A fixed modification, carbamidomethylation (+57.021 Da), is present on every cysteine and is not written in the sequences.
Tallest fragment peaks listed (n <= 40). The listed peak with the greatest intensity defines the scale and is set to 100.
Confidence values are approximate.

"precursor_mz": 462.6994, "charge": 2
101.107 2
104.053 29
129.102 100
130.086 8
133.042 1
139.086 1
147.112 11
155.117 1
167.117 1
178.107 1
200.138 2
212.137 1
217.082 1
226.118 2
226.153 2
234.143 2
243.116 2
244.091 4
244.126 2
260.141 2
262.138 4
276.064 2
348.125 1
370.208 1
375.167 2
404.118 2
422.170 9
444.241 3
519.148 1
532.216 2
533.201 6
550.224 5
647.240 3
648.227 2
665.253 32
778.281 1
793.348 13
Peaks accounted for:
147.112 y1 +K
262.138 y2 +D
422.170 y3 +C
550.224 y4 +Q
665.253 y5 +D
793.348 y6 +K
260.141 b2 +MK
375.167 b3 +D
778.281 b6 +QCD
129.102 y1-18
130.086 y1-17
244.126 y2-18
532.216 y4-18
533.201 y4-17
647.240 y5-18
648.227 y5-17
243.116 b2-17
244.091 int DQ
276.064 int CD
519.148 int DQCD
101.107 imm(K)
104.053 imm(M)
133.042 imm(C(cam))
Assignment: MKDQCDK (99%)
PTMs: only the fixed ones; Formula: C35H61N11O14S2; Theoretical neutral mass: 923.3841 Da; Precursor mass error: +0.2 ppm; Bond coverage: 6 of 6; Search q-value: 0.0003; Protein: Clusterin (CLU, P10909); Residues: 298-304; Organism: Homo sapiens

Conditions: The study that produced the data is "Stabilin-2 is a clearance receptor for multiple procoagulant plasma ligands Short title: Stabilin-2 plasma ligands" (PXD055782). The sample derives from Homo sapiens. Recorded for this sample: material: cultured cells incubated with human plasma; treatment: human plasma and biotin (TurboID proximity labeling); extract: streptavidin pull-down of biotinylated proteins. Proteins were proteolysed with trypsin. The instrument in this experiment was Q Exactive; ions were fragmented by HCD.